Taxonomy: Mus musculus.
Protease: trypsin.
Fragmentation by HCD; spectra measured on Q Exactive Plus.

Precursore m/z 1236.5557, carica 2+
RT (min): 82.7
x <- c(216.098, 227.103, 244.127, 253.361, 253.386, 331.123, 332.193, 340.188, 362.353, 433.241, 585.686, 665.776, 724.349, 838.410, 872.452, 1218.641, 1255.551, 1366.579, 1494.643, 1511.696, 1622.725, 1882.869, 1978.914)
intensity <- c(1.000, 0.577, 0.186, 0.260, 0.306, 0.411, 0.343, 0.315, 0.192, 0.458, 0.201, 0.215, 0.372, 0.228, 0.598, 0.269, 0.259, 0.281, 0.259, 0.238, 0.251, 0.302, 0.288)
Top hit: NTDYPELQQQNTDSNYQTGQK
Probability correct: 0.90
Monoisotopic mass: 2471.0837 Da; Intensity explained: 68%; From protein: Golgin subfamily A member 5 (Golga5, Q9QYE6); Protein positions: 39-59; Taxon: Mus musculus; Measured neutral mass: 2471.097 Da; Order not fixed by the main ion series: N1-T2, P5-Q8, N11-S14, Y16-Q17, G19-K21
Fragment assignments:
332.193,y3
433.241,y4
724.349,y6
838.410,y7
1255.551,y11
1511.696,y13
1978.914,y17
216.098,b2
331.123,b3
1366.579,y12-NH3
1494.643,y13-NH3
1622.725,y14-NH3
227.103,internal PE
340.188,internal PEL